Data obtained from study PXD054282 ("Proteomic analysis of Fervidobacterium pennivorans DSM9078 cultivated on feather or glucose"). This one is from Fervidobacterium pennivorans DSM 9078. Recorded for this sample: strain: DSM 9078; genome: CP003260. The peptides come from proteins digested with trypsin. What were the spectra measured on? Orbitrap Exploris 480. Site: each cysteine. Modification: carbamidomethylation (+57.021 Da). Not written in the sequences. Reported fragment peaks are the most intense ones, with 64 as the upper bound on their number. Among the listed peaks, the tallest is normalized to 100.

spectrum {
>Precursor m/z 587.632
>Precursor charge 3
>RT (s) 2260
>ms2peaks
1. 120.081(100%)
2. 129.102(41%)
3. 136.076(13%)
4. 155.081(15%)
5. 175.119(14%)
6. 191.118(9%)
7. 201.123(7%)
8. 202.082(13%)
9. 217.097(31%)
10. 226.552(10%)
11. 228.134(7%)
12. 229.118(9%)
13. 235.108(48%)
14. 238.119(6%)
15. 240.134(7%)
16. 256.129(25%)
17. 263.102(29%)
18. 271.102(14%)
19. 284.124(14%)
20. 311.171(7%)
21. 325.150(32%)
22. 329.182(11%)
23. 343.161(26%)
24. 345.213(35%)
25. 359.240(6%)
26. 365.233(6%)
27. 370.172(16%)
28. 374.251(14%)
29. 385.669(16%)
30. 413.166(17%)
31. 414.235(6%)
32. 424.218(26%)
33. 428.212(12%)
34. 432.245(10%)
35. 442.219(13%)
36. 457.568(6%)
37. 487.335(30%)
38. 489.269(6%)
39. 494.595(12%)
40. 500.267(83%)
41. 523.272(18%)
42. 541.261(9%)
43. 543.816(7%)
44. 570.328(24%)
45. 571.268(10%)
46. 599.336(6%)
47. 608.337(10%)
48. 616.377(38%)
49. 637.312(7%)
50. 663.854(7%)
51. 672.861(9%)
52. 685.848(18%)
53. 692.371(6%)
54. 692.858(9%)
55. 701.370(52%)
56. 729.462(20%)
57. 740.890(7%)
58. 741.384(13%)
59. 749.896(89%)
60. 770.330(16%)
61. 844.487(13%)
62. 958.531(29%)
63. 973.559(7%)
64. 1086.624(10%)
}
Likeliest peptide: FDPGEEKNDLELARK
P(correct): 0.99
Other candidates: nothing close
Mods: none
Calculated monoisotopic mass: 1759.8741 Da
Share of listed intensity explained: 63%
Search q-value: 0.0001
From protein: Phosphoglycerate kinase (pgk, H9UA74)
Species: Fervidobacterium pennivorans
Explained peaks: 120.081 = imm(F) | 129.102 = y1-H2O | 155.081 = internal-PG | 201.123 = internal-DL-CO | 229.118 = internal-DL | 235.108 = a2 | 263.102 = b2 | 284.124 = internal-PGE | 343.161 = internal-NDL | 365.233 = y6²⁺ | 374.251 = y3 | 413.166 = internal-PGEE | 414.235 = y7-NH3²⁺ | 487.335 = y4 | 500.267 = y13³⁺ | 541.261 = internal-PGEEK | 543.816 = y9²⁺ | 599.336 = y10-H2O²⁺ | 608.337 = y10²⁺ | 616.377 = y5 | 663.854 = y11-H2O²⁺ | 672.861 = y11²⁺ | 692.371 = y12-H2O²⁺ | 692.858 = y12-NH3²⁺ | 701.370 = y12²⁺ | 729.462 = y6 | 740.890 = y13-H2O²⁺ | 741.384 = y13-NH3²⁺ | 749.896 = y13²⁺ | 844.487 = y7 | 958.531 = y8 | 1086.624 = y9